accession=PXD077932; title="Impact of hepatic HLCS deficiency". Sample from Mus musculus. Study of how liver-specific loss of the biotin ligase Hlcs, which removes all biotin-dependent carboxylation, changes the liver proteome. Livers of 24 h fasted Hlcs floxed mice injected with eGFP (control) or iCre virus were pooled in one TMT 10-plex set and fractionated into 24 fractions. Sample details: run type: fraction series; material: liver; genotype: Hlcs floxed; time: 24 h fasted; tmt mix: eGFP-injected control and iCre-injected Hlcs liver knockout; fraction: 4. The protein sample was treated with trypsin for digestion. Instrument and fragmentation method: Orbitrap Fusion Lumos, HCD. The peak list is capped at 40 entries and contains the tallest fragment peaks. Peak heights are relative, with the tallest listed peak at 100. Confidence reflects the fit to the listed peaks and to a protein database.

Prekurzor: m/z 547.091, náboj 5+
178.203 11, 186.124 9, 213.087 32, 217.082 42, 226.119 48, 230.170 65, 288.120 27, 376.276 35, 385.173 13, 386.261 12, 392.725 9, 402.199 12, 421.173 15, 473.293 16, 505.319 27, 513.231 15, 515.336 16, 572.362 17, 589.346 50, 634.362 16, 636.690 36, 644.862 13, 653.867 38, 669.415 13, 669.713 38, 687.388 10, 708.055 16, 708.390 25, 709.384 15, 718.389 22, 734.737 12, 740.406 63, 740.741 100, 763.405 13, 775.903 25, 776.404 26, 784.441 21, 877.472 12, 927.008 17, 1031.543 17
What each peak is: 376.276 (y1 +K(tmt)), 505.319 (y2 +E), 634.362 (y3 +E), 763.405 (y4 +E), 589.346 (y6²⁺ +GK(tmt)), 653.867 (y7²⁺ +E), 718.389 (y8²⁺ +E), 775.903 (y9²⁺ +D), 636.690 (y10³⁺ +K(tmt)), 669.713 (y11³⁺ +V), 708.055 (y12³⁺ +D), 740.406 (y13³⁺ +P), 877.472 (y17³⁺), 217.082 (b2 +TD), 288.120 (b3 +A), 385.173 (b4 +P), 513.231 (b5 +Q), 644.862 (y7-H2O²⁺), 709.384 (y8-H2O²⁺), 213.087 (internal PD), 226.119 (internal PQ), 473.293 (internal K(tmt)D), 572.362 (internal DVK(tmt)), 669.415 (internal PDVK(tmt)), 687.388 (internal DVK(tmt)D), 784.441 (internal PDVK(tmt)D), 230.170 (whole tag), 708.390 (y12³⁺ isotope), 740.741 (y13³⁺ isotope), 776.404 (y9²⁺ isotope)
Proposed peptide: TDAPQPDVK(tmt)DEEGK(tmt)EEEK(tmt)
Confidence in the match: 99%
Modifications: a TMT 6/10/11-plex tag on K9, a TMT 6/10/11-plex tag on K14 and a TMT 6/10/11-plex tag on K18 | Elemental formula: C108[13C]12H194N25[15N]3O43 | Calculated mass: 2730.4168 Da | Protein: Calnexin (Canx, P35564) | Protein positions: 518-535 | Measured neutral mass: 2730.419 Da